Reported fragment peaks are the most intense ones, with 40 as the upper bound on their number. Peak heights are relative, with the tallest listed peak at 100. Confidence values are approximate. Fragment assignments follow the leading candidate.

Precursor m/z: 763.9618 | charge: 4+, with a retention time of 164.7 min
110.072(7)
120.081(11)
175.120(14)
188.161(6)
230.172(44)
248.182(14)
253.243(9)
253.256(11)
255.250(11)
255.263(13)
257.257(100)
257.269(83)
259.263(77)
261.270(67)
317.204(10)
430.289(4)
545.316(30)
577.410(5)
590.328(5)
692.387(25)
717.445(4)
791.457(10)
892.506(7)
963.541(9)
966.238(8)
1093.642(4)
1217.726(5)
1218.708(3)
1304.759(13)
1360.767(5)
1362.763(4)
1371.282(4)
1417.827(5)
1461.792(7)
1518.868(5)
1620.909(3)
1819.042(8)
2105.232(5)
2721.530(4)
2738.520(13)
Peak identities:
| m/z | ion |
|---|---|
| 230.172 | whole tag |
| 545.316 | b3 |
| 692.387 | b4 |
| 175.120 | y1 |
| 1304.759 | y10 |
| 120.081 | Imm-F |
| 791.457 | b5 |
| 317.204 | b1 |
| 963.541 | b7 |
| 892.506 | b6 |
| 590.328 | y5 |
| 1417.827 | y11 |
| 1217.726 | y9 |
| 717.445 | b9 2+ |
| 430.289 | b2 |
Possible sequences:
- [+229.1629]-SIDFVTALK[+229.1629]TTLSGNVK[+229.1629]SSQLR	very strong, 99%
Chemical formula: C127[13C]12H237N32[15N]3O40; Error: +9.2 ppm; Bonds covered: 13 of 21; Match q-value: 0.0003; Source protein: Uncharacterized protein (MGAL_10B092382B, A0A8B6HP92); Protein positions: 901-922; Protein's organism: Mytilus galloprovincialis; Precursor neutral mass: 3051.818 Da; Order not shown by the fragments: L8-K9, G14-K17, S18-L21

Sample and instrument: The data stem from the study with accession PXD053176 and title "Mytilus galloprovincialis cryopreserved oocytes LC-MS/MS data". The sample was sourced from Mytilus galloprovincialis. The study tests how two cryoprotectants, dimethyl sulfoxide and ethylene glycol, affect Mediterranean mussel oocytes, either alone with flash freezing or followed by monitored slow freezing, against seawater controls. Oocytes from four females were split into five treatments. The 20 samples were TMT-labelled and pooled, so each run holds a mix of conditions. Sample conditions: material: oocytes; multiplexed conditions: seawater control, DMSO 1.5 M, ethylene glycol 1.5 M, each cryoprotectant with flash freezing or monitored slow freezing; fraction: 8. Digest: trypsin. Source instrument: LTQ Orbitrap Elite.